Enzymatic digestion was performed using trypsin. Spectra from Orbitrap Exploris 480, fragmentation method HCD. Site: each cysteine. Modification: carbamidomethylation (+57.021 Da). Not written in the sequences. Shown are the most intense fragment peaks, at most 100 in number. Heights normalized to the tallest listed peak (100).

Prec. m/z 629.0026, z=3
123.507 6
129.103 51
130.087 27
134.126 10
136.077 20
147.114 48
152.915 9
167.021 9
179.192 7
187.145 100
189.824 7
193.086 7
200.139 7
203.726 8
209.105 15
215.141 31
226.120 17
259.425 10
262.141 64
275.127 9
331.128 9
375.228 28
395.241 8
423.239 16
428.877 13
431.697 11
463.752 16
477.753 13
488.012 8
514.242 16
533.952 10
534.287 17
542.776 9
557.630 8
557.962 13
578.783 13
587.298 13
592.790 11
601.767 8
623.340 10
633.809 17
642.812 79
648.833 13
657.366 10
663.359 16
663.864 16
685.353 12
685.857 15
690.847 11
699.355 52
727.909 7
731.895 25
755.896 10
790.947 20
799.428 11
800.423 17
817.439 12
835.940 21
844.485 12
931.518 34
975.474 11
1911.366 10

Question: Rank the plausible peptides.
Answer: TLAHHGLSHSDQLIIDK
Confidence: almost certain
Runners-up: -

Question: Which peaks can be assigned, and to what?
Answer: 147.114 y1 | 262.141 y2 | 375.228 y3 | 844.485 y7 | 931.518 y8 | 663.359 y12(2+) | 731.895 y13(2+) | 800.423 y14(2+) | 533.952 y14(3+) | 835.940 y15(2+) | 557.630 y15(3+) | 215.141 b2 | 423.239 b4 | 817.439 b8 | 477.753 b9(2+) | 578.783 b11(2+) | 642.812 b12(2+) | 699.355 b13(2+) | 755.896 b14(2+) | 129.103 y1-H2O | 130.087 y1-NH3 | 799.428 b8-H2O | 633.809 b12-H2O(2+) | 690.847 b13-NH3(2+) | 187.145 a2 | 395.241 a4 | 209.105 int. AH | 275.127 int. HH | 331.128 int. SDQ | 534.287 y14(3+) iso1 | 557.962 y15(3+) iso1 | 663.864 y12(2+) iso1